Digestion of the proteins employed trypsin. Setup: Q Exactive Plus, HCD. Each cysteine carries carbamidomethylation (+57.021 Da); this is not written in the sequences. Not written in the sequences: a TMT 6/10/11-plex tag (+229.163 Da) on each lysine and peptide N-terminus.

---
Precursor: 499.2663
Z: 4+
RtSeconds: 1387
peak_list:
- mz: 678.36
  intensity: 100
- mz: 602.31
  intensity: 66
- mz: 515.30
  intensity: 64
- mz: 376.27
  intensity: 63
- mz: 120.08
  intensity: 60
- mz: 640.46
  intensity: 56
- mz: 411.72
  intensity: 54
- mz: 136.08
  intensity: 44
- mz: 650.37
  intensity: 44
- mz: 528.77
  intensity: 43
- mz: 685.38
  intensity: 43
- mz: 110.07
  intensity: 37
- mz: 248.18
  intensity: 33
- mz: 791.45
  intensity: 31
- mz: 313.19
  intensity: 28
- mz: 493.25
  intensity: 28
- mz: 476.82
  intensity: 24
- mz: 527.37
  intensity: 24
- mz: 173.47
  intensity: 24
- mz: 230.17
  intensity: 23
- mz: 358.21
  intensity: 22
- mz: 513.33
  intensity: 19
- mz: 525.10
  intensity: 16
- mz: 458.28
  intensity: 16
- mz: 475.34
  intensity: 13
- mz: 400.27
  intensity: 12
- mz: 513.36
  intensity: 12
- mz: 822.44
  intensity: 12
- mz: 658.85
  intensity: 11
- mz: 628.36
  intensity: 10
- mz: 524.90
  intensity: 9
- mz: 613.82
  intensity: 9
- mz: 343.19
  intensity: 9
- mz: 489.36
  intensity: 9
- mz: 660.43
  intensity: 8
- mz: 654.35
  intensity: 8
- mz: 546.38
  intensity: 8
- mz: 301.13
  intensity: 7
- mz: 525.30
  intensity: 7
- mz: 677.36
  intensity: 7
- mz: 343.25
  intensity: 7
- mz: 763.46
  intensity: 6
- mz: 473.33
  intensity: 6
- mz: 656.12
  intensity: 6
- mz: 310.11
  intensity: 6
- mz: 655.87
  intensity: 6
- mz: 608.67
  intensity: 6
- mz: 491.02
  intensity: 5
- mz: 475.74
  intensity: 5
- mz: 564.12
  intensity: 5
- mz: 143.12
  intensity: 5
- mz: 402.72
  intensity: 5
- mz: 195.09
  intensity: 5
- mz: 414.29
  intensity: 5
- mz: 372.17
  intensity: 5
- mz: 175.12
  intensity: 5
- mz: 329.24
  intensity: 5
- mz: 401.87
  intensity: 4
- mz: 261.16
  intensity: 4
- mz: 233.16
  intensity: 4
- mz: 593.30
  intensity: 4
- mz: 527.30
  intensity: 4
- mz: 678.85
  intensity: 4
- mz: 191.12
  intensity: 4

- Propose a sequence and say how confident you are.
  IDGYLFAYHGDHK
Conf.: 0.99
Not ruled out: none

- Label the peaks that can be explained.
  376.27 is y(1), 513.33 is y(2), 628.36 is y(3), 685.38 is y(4), 343.19 is y(4)++, 822.44 is y(5), 411.72 is y(5)++, 493.25 is y(6)++, 528.77 is y(7)++, 602.31 is y(8)++, 401.87 is y(8)+++, 658.85 is y(9)++, 343.25 is b(1), 458.28 is b(2), 515.30 is b(3), 678.36 is b(4), 791.45 is b(5), 402.72 is y(5)-H2O++, 593.30 is y(8)-H2O++, 650.37 is a(4), 763.46 is a(5), 195.09 is int(HG), 233.16 is int(LF-CO), 261.16 is int(LF), 301.13 is int(YH), 310.11 is int(HGD), 372.17 is int(AYH), 110.07 is imm H, 120.08 is imm F, 136.08 is imm Y, 230.17 is tag ion

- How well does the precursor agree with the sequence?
  The error is -5.1 ppm relative to the theoretical m/z of 499.2689.